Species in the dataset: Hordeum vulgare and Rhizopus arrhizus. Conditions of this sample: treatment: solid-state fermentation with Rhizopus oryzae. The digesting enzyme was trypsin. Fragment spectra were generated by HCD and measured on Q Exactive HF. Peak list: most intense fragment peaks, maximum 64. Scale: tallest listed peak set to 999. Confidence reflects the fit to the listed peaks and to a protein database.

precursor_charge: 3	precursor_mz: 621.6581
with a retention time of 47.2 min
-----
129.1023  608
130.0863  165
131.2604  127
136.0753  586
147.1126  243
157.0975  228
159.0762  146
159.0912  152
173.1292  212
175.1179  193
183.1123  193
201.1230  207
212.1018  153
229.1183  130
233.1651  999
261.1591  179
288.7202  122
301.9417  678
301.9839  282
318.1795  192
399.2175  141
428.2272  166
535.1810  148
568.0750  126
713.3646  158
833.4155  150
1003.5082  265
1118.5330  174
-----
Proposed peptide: FLGVASAVDAVEYLHSGK (very likely)
Modifications: none
Error: -2.7 ppm
Matched intensity: 62%
Bonds covered: 7 of 17
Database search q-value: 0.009
Residues whose order the peaks leave open: F1-L2, V4-V8, A10-V11, E12-L14, H15-G17
Matched peaks:
* 147.1126 = y1 +K
* 428.2272 = y4 +HSG
* 833.4155 = y7 +EYL
* 1003.5082 = y9 +AV
* 1118.5330 = y10 +D
* 261.1591 = b2 +FL
* 318.1795 = b3 +G
* 129.1023 = y1-H2O
* 130.0863 = y1-NH3
* 233.1651 = a2
* 157.0975 = int. GV
* 159.0762 = int. AS
* 201.1230 = int. VE-CO
* 229.1183 = int. VE
* 136.0753 = imm(Y)